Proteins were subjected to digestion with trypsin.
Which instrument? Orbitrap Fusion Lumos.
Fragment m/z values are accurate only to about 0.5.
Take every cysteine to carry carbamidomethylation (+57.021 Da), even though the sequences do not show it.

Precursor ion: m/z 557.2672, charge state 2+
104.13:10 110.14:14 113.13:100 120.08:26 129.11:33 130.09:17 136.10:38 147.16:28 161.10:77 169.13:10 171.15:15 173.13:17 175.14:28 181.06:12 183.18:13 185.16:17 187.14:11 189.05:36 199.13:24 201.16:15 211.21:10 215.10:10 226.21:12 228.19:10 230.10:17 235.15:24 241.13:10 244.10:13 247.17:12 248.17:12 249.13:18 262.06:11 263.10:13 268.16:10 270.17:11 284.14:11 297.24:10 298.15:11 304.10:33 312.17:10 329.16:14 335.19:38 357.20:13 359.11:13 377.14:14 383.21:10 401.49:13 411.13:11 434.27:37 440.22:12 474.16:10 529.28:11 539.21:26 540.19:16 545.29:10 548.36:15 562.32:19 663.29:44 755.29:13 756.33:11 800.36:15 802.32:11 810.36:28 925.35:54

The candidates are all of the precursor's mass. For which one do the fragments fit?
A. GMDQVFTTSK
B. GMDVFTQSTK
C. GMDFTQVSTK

C. Matches (b and y ions) = 6 for A, 7 for B and 10 for C.

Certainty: 99%
Fragment annotation:
ion	m/z
a2	161.10
y8	925.35
y6	663.29
y3	335.19
y4	434.27
b2	189.05
b3	304.10
y1-H2O	129.11
y1	147.16
y7	810.36
Imm-F	120.08
y5	562.32
y2-H2O	230.10
parent-H2O^2	548.36
b2-H2O	171.15
y2	248.17
Imm-M	104.13
y5-NH3	545.29